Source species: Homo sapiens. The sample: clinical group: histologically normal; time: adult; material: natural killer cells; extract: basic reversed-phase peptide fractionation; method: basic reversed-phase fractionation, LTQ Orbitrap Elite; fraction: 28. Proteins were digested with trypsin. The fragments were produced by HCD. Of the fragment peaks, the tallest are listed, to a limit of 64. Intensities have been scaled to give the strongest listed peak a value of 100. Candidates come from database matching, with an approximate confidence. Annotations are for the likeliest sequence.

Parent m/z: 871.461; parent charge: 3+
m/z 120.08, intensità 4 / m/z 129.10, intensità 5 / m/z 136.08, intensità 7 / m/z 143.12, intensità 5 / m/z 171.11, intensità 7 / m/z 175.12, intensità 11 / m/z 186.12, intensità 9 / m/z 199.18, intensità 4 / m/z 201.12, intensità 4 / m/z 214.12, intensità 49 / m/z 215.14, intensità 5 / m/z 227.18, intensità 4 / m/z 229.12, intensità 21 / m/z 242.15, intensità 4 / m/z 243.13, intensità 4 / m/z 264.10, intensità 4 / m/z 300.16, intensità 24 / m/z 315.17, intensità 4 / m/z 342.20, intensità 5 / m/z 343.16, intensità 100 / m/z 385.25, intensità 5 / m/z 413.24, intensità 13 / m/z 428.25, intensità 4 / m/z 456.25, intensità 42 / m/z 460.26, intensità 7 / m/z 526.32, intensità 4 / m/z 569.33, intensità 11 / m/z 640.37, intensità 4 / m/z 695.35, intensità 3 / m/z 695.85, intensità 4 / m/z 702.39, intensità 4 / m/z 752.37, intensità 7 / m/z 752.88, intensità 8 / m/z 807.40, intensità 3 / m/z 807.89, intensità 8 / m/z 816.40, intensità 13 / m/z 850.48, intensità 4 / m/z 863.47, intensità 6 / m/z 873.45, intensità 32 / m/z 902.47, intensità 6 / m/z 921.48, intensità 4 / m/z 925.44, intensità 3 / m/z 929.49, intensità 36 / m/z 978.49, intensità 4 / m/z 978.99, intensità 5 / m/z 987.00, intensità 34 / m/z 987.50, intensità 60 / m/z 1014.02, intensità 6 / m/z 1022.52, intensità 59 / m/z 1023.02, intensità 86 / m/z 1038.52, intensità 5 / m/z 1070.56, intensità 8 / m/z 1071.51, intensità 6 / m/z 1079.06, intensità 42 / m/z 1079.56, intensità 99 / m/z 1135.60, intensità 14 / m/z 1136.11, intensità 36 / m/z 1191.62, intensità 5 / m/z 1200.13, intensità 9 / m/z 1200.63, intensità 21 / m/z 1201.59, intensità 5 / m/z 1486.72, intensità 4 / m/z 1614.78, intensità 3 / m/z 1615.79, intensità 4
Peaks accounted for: 143.12 = internal LG-CO, 171.11 = internal LG, 175.12 = y1, 186.12 = a2, 199.18 = internal IL-CO, 201.12 = internal VE-CO, 214.12 = b2, 215.14 = internal TL, 227.18 = internal IL, 229.12 = internal VE, 242.15 = internal IQ, 243.13 = internal EI, 300.16 = internal LAD, 315.17 = a3, 342.20 = internal VEI, 343.16 = b3, 413.24 = internal ILAD, 428.25 = a4, 456.25 = b4, 460.26 = y3, 569.33 = b5, 640.37 = b6, 695.35 = y12²⁺, 695.85 = y12²⁺ isotope, 702.39 = y5, 752.37 = y13²⁺, 752.88 = y13²⁺ isotope, 807.40 = y14-H2O²⁺, 807.89 = y14-NH3²⁺, 816.40 = y14²⁺, 902.47 = y7, 929.49 = y16²⁺, 978.49 = y17-NH3²⁺, 978.99 = y17-NH3²⁺ isotope, 987.00 = y17²⁺, 987.50 = y17²⁺ isotope, 1014.02 = y18-NH3²⁺, 1022.52 = y18²⁺, 1023.02 = y18²⁺ isotope, 1070.56 = y19-NH3²⁺, 1071.51 = y9-NH3, 1079.06 = y19²⁺, 1079.56 = y19²⁺ isotope, 1135.60 = y20²⁺, 1136.11 = y20²⁺ isotope, 1191.62 = y21-NH3²⁺, 1200.13 = y21²⁺, 1200.63 = y21²⁺ isotope, 1486.72 = y13-NH3, 1614.78 = y14-NH3, 1615.79 = y14-NH3 isotope
Possible peptides: {"[Carbamyl]-AVEILADIIQNSTLGEAEIERER": 0.99}
Molecular formula: C110H186N32O41
Share of listed intensity explained: 91%
Bond coverage: 13 of 22
Source protein: Mitochondrial-processing peptidase subunit beta (PMPCB, O75439)
Position in protein: 153-175
Protein's organism: Homo sapiens
Precursor neutral mass: 2611.361 Da